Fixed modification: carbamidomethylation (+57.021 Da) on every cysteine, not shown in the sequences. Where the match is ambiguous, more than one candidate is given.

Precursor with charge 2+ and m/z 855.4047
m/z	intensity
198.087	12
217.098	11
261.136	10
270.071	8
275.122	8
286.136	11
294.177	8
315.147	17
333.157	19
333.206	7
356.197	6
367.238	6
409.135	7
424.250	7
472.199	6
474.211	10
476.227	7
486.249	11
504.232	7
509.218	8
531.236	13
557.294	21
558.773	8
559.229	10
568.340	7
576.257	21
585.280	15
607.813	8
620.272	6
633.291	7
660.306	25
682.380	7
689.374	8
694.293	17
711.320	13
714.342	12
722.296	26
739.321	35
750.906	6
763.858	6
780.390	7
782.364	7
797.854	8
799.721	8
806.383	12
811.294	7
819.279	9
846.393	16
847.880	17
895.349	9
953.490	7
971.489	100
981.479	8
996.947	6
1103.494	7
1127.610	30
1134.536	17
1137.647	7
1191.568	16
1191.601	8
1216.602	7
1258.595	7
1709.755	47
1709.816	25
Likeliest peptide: FNAWGYPTINAANDR
Confidence: probable
Modified residues: none; Calculated mass: 1708.7958 Da; Precursor error: -0.5 ppm; Share of listed intensity explained: 38%; Bonds covered: 5 of 14; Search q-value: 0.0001; Taxon: Caulobacter vibrioides; Observed mass: 1708.795 Da
Ion assignments: 660.31 [y6], 971.49 [y9], 486.25 [y9++], 1191.57 [y11], 333.16 [b3], 576.26 [b5], 739.32 [b6], 953.49 [y9-H2O], 558.77 [y10-H2O++], 315.15 [b3-H2O], 559.23 [b5-NH3], 722.30 [b6-NH3], 711.32 [a6], 846.39 [precursor-H2O++]

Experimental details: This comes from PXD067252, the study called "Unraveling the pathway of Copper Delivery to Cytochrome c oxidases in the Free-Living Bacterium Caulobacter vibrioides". Species of origin: Caulobacter vibrioides NA1000. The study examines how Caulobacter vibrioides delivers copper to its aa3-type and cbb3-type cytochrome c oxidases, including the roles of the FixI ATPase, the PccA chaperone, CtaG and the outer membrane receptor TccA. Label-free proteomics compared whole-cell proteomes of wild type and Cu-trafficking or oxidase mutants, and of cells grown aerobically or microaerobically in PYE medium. The sample: strain: NA1000; material: whole cells. Protease for the digest: trypsin. Instrument for these spectra: timsTOF Pro.